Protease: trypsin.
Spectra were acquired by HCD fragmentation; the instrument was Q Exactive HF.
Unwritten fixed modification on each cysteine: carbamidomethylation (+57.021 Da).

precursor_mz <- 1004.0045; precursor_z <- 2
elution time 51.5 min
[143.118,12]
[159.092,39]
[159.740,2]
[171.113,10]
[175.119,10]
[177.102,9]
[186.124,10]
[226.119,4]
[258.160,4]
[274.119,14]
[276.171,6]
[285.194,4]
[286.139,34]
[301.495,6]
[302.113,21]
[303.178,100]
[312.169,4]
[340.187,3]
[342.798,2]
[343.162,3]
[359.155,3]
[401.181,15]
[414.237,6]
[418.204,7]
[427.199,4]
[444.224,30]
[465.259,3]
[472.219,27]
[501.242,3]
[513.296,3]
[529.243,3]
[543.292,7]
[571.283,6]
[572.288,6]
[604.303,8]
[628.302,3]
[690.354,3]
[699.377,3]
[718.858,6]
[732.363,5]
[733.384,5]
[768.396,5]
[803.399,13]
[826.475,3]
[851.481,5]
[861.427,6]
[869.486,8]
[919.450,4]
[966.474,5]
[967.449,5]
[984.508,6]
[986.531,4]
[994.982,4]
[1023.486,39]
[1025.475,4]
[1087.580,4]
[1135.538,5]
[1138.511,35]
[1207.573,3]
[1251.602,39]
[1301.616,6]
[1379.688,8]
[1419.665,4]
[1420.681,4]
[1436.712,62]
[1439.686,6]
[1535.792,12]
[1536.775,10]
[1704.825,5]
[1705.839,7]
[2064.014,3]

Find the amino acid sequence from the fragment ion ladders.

For precursor m/z 1004.0045 and charge 2+: neutral mass 2005.994 Da.

Beginning at water plus a proton (19.018), read the y ions from the C-terminus:
y1 175.119: +156.101 = R
y2 303.178: +128.059 = Q
y3 418.204: +115.026 = D
y 604.303: +186.099 = a gap consistent with W, or S + V
y 732.363: +128.060 = Q
y 803.399: +71.036 = A
y 966.474: +163.075 = Y
y 1023.486: +57.012 = G
y 1138.511: +115.025 = D
y 1251.602: +113.091 = L/I
y 1379.688: +128.086 = K
y 1436.712: +57.024 = G
y 1535.792: +99.080 = V
From the end of the y ladder to the whole peptide (MH+): 471.21 = a stretch that the mass alone does not identify

The b ions, taken from the N-terminus, build up from a proton (1.007):
b2 171.113: +170.106 = a gap consistent with A + V, or G + L/I
b3 286.139: +115.026 = D
b4 472.219: +186.080 = W
b5 571.283: +99.064 = V
b6 628.302: +57.019 = G
b8 869.486: +241.184 = a gap consistent with K + L/I
b9 984.508: +115.022 = D
b 1704.825: +720.317 = a stretch that the mass alone does not identify
Step from the final b ion to the whole peptide (MH+ - H2O): 284.17 = a gap consistent with Q + R

These steps get as far as {170.106}DWVGKLDGYAQ{186.099}DQR, leaving the gaps open. L stands for leucine or isoleucine, which have the same mass.

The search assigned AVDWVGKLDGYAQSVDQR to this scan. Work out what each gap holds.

AV weighs 170.106, for the gap of 170.106.
SV weighs 186.100, for the gap of 186.099.
Its calculated mass is 2005.986 Da, and the precursor gives 2005.994.

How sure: 99%
Fragment assignments: a2 (143.12) | immonium W (159.09) | b2 (171.11) | y1 (175.12) | GK internal (186.12) | DW-CO internal (274.12) | VGK internal (285.19) | b3 (286.14) | DW internal (302.11) | y2 (303.18) | VDQ internal (343.16) | y3-NH3 (401.18) | GKLD internal (414.24) | y3 (418.20) | a4 (444.22) | b4 (472.22) | a5 (543.29) | b5 (571.28) | y5 (604.30) | b6 (628.30) | y12++ (690.35) | y13++ (718.86) | y6 (732.36) | y14++ (768.40) | y7 (803.40) | b8-H2O (851.48) | y15++ (861.43) | b8 (869.49) | y8 (966.47) | b9 (984.51) | y9 (1023.49) | y10 (1138.51) | y11 (1251.60) | y12 (1379.69) | y13 (1436.71) | y14 (1535.79) | b16 (1704.83) | b16 M+1 (1705.84)